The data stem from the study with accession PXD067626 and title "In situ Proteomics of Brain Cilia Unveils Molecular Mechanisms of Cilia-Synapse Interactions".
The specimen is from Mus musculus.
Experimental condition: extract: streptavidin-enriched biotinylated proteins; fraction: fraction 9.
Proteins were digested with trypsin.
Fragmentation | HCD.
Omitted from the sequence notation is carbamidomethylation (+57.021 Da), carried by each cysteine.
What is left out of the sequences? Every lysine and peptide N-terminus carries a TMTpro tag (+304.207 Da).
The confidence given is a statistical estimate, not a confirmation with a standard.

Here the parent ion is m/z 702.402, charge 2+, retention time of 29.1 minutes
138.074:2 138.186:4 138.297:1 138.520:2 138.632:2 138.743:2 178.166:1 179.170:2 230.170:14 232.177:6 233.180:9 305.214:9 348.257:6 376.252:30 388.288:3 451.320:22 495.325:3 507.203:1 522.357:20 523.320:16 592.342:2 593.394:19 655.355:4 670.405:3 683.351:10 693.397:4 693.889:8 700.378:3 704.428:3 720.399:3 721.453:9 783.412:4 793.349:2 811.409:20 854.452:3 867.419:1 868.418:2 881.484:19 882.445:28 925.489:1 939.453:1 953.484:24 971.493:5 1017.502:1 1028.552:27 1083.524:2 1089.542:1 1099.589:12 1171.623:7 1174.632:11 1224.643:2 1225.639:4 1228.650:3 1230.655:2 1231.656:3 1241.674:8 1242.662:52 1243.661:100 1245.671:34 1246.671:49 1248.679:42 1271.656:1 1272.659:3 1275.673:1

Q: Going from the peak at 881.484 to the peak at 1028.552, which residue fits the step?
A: The spacing comes out at 147.068. That corresponds to phenylalanine (F), residue mass 147.068.

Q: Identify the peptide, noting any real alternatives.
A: AFCQAAK (prob. 0.99)

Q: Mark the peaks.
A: {"305.21": "intact tag", "348.26": "a1", "376.25": "b1", "451.32": "y1", "495.33": "a2", "507.20": "internal FCQA", "522.36": "y2", "523.32": "b2", "593.39": "y3", "655.36": "a3", "683.35": "b3", "693.40": "prec-H2O(2+)", "693.89": "prec-NH3(2+)", "704.43": "y4-NH3", "721.45": "y4", "783.41": "a4", "811.41": "b4", "854.45": "a5", "881.48": "y5", "882.45": "b5", "925.49": "a6", "953.48": "b6", "1028.55": "y6"}

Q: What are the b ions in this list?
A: b1, b2, b3, b4, b5 and b6.

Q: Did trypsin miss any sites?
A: There are none.